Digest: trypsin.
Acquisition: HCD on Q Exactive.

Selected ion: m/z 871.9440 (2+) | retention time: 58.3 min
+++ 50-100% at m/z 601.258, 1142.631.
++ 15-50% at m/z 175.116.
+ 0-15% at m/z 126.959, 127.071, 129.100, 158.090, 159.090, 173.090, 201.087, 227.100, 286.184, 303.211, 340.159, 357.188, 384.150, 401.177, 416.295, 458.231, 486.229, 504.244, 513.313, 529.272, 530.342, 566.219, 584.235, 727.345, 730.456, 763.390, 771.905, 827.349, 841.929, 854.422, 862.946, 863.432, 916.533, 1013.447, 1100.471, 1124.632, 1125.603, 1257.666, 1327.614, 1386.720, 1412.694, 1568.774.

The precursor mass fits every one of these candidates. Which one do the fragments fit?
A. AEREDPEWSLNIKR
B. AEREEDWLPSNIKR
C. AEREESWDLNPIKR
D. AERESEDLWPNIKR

Option: A; peptide: AEREDPEWSLNIKR. The counts of b and y ions that match are 19 for A, 12 for B, 11 for C and 12 for D.

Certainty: firm
Interpreted peaks:
158.090  y1-NH3
159.090  W immonium
173.090  a2
175.116  y1
201.087  b2
286.184  y2-NH3
303.211  y2
340.159  b3-NH3
357.188  b3
401.177  int. RED
416.295  y3
486.229  b4
513.313  y4-NH3
530.342  y4
584.235  b5-NH3
601.258  b5
727.345  int. PEWSLN
730.456  y6
763.390  y12-NH3^2
771.905  y12^2
827.349  b7
862.946  prec-H2O^2
863.432  prec-NH3^2
916.533  y7
1013.447  b8
1100.471  b9
1124.632  y9-H2O
1125.603  y9-NH3
1142.631  y9
1257.666  y10
1327.614  b11
1386.720  y11
1568.774  b13